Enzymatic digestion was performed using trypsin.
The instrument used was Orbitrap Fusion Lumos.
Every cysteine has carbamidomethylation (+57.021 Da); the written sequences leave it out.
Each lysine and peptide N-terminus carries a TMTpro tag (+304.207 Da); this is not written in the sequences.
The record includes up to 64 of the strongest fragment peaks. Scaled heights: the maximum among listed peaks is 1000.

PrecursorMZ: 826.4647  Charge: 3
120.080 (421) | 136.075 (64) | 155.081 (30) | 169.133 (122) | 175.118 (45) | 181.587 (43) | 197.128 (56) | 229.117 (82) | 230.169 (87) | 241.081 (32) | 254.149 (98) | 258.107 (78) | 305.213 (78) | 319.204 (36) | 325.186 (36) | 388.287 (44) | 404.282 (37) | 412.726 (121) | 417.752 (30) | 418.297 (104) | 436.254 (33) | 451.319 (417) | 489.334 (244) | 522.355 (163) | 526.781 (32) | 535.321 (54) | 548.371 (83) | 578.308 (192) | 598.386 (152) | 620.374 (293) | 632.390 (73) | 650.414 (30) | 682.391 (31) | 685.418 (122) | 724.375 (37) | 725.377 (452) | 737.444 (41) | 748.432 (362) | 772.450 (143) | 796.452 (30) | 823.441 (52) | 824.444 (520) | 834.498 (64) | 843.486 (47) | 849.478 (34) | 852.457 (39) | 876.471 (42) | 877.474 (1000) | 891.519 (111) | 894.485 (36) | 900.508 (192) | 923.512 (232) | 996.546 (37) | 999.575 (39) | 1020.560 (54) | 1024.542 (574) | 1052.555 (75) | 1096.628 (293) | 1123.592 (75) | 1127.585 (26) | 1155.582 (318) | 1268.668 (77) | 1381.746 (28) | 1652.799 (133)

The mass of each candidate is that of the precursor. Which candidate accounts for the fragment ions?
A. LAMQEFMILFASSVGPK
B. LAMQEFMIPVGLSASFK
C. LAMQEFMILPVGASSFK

Choice C, LAMQEFMILPVGASSFK. Matched b and y ion counts: 12 for A, 12 for B and 17 for C.

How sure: high
Fragment annotation:
  120.080 F immonium
  169.133 int PV-CO
  197.128 int PV
  254.149 int PVG
  258.107 int QE
  305.213 tag ion
  325.186 int PVGA
  418.297 b1
  451.319 y1
  489.334 b2
  598.386 y2
  620.374 b3
  685.418 y3
  748.432 b4
  772.450 y4
  843.486 y5
  849.478 a5
  877.474 b5
  900.508 y6
  996.546 a6
  999.575 y7
  1024.542 b6
  1096.628 y8
  1127.585 a7
  1155.582 b7
  1268.668 b8
  1381.746 b9
Likely also present: SADFVVEAIGDDVGTLGFSVEGPSQAK, 4+, precursor 826.69. Ions: y2 522.355, b3 578.308, y3 650.414, b4 725.377, y4 737.444, b5 824.444, y5 834.498, y6 891.519, b6 923.512, y7 1020.560, b7 1052.555, b8 1123.592